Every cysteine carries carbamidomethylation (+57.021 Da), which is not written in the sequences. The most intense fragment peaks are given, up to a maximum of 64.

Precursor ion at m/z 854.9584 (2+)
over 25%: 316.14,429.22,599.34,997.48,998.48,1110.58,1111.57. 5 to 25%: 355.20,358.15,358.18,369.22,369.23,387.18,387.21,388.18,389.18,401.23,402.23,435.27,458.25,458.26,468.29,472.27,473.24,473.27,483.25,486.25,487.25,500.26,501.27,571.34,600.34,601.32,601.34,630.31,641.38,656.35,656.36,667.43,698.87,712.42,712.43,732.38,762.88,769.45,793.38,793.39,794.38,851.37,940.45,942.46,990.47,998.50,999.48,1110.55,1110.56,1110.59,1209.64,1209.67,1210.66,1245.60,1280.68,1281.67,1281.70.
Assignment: LAMIAVLGFYFQHAK 99%
Modifications: none | Monoisotopic mass: 1707.9171 Da | Precursor mass error: -8.7 ppm | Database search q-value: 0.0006
Fragment matches: y8 997.48; b6 599.34; b3 316.14; b4 429.22; y9 1110.58; y8 iso1 998.48; y11 1280.68; y3 355.20; b5 500.26; y13^2 762.88; y7 940.45; y10 1209.64; y6 793.38; b6 iso1 600.34; b7 712.42; a6 571.34; a4 401.23; b8 769.45; y11 iso1 1281.67; y4 483.25; a5 472.27; y5 630.31

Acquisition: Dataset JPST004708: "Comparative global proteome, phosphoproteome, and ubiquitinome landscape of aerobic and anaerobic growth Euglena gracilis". The sample was prepared from Euglena gracilis. Recorded for this sample: strain: NIES-48; material: cells; treatment: anaerobic (sealed, dark, no shaking, 2 days); medium: nitrogen-free modified Cramer-Myers medium pH 3.5; extract: K-epsilon-GG ubiquitin remnant peptide enrichment; method: timsTOF HT, 60 min gradient, DDA. Protease for the digest: trypsin. Expect fragment mass errors of up to 0.5 m/z.